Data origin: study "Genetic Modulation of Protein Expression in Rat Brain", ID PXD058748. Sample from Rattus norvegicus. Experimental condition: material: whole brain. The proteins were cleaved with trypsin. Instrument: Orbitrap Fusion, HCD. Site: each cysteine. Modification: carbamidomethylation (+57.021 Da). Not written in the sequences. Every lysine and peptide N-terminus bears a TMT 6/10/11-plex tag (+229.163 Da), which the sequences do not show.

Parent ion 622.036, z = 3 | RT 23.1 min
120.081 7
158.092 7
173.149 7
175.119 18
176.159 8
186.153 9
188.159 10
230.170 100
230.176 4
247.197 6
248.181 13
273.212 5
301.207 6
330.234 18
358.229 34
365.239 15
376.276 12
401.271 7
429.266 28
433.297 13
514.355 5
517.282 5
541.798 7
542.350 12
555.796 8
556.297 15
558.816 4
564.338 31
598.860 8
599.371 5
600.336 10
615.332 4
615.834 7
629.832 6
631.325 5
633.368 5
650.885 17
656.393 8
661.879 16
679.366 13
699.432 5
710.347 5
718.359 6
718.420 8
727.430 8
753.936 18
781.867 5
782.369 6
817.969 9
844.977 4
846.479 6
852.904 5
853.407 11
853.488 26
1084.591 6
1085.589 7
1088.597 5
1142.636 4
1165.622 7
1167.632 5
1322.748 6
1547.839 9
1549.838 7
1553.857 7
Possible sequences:
* QALGGATKDMGK 0.99
Elemental formula: C72[13C]12H145N18[15N]3O23S
Monoisotopic mass: 1863.0857 Da
Bonds covered: 10 of 11
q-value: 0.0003
Order not shown by the fragments: T7-K8
Peak labels: 230.170 -> whole tag, 330.234 -> a(1), 358.229 -> b(1), 376.276 -> y(1), 401.271 -> a(2), 429.266 -> b(2), 433.297 -> y(2), 514.355 -> a(3), 542.350 -> b(3), 564.338 -> y(3), 599.371 -> b(4), 633.368 -> y(8)^2+, 650.885 -> b(9)^2+, 656.393 -> b(5), 661.879 -> y(9)^2+, 679.366 -> y(4), 699.432 -> a(6), 718.420 -> y(10)^2+, 727.430 -> b(6), 753.936 -> y(11)^2+, 1322.748 -> y(9)